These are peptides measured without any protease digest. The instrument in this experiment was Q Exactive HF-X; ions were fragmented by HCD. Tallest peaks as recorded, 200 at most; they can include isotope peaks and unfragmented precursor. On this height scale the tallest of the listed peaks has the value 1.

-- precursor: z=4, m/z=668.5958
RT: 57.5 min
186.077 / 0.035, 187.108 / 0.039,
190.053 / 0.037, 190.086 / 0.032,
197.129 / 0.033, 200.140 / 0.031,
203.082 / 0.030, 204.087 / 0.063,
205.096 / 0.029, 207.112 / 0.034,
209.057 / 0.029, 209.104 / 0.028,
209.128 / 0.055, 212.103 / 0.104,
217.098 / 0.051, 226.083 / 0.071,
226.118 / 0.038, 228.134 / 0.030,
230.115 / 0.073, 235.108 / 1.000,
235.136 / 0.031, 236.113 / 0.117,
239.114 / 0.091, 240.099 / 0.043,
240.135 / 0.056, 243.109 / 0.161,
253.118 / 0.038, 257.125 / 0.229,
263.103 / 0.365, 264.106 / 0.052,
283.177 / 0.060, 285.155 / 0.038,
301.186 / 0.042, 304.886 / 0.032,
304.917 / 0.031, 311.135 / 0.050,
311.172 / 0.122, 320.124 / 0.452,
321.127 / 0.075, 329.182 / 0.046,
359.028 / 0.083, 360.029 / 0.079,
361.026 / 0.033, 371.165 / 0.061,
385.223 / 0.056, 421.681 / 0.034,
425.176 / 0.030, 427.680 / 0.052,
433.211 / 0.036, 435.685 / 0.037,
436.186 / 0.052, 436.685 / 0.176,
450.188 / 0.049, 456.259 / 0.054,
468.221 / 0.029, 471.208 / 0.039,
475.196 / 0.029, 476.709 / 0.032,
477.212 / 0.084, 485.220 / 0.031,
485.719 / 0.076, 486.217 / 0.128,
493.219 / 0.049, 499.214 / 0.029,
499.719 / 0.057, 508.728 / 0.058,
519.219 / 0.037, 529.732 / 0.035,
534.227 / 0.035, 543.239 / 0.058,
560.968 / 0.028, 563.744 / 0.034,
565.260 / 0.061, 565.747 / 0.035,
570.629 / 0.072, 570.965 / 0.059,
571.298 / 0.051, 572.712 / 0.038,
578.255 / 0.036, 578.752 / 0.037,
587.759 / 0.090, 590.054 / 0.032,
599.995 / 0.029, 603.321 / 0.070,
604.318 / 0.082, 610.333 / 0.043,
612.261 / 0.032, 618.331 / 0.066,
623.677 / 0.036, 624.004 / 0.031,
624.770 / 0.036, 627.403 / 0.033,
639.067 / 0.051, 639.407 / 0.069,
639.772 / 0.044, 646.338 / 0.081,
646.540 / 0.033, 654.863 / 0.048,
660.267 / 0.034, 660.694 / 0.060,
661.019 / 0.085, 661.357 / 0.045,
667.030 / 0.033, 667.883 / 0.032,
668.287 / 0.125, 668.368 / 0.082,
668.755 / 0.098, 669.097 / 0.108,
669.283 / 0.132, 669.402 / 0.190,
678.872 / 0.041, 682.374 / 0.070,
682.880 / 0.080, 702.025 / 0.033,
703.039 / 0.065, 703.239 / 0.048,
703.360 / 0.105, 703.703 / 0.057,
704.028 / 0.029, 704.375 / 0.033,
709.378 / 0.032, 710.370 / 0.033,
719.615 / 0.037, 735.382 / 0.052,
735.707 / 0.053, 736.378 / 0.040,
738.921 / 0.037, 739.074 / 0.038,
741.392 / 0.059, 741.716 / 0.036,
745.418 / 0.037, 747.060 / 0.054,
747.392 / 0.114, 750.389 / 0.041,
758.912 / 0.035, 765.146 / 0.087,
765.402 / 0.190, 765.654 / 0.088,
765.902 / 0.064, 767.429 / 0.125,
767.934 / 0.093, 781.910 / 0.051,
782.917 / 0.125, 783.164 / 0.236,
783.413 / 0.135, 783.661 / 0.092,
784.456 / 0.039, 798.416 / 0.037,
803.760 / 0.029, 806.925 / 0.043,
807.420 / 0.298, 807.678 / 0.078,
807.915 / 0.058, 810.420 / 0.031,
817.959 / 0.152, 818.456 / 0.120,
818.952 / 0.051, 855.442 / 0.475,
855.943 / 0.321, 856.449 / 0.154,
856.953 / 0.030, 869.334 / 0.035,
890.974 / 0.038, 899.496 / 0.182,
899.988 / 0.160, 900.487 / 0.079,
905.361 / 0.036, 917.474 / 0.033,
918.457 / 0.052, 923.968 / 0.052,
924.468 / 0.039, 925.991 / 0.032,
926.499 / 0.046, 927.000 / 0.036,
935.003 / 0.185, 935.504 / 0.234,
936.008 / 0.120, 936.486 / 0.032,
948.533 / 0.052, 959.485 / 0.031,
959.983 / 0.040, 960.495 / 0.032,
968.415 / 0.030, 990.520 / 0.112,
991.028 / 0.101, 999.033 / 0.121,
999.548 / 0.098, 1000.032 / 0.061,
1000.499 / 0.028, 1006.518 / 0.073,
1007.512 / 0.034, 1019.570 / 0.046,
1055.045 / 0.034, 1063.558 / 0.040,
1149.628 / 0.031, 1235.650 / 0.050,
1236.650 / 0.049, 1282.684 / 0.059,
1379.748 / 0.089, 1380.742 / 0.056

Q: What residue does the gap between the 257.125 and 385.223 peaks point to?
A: Measured gap 128.098 versus residue mass 128.095: a match to lysine (K).

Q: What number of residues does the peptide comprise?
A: Peptide length = 24 residues.

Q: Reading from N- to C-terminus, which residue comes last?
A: Histidine, symbol H.

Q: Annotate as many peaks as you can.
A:
257.125 → y_2 +TH
385.223 → y_3 +K
456.259 → y_4 +A
603.321 → y_5 +F
750.389 → y_6 +F
807.420 → y_7 +G
1006.518 → y_9 +AQ
1235.650 → y_11 +TK
618.331 → y_11(2+)
682.374 → y_12(2+) +K
738.921 → y_13(2+) +I
767.429 → y_14(2+) +G
817.959 → y_15(2+) +T
899.496 → y_16(2+) +Y
599.995 → y_16(3+)
935.003 → y_17(2+) +A
623.677 → y_17(3+)
999.033 → y_18(2+) +Q
747.060 → y_20(3+) +NQ
803.760 → y_22(3+) +GL
263.103 → b_2 +DF
320.124 → b_3 +G
433.211 → b_4 +L
239.114 → y_2-H2O
917.474 → y_8-H2O
918.457 → y_8-NH3
758.912 → y_14-NH3(2+)
890.974 → y_16-NH3(2+)
925.991 → y_17-H2O(2+)
926.499 → y_17-NH3(2+)
990.520 → y_18-NH3(2+)
923.968 → b_17-H2O(2+)
235.108 → a_2
200.140 → internal KA
205.096 → internal FG
228.134 → internal LN
243.109 → internal NQ
283.177 → internal TKA-H2O
285.155 → internal GLN
301.186 → internal TKA
371.165 → internal NQQ
236.113 → a_2 iso1
264.106 → b_2 iso1
321.127 → b_3 iso1
682.880 → y_12(2+) iso1
747.392 → y_20(3+) iso1
767.934 → y_14(2+) iso1
818.456 → y_15(2+) iso1
818.952 → y_15(2+) iso2
924.468 → b_17-H2O(2+) iso1
927.000 → y_17-NH3(2+) iso1
935.504 → y_17(2+) iso1
936.008 → y_17(2+) iso2
991.028 → y_18-NH3(2+) iso1
1236.650 → y_11 iso1

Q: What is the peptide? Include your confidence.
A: DFGLNQQAYTGIKTKAQGFFAKTH (confident)

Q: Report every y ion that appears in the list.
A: y2, y3, y4, y5, y6, y7, y9, y11, y12, y13, y14, y15, y16, y17, y18, y20 and y22.

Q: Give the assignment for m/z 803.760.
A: At m/z 803.760: y_22(3+), corresponding to the last 22 residues (GLNQQAYTGIKTKAQGFFAKTH), charge 3+.

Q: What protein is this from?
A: Hemolectin (HERILL_LOCUS4821, A0A7R8UJC9), residues 19 to 42.

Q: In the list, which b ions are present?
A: b2, b3 and b4.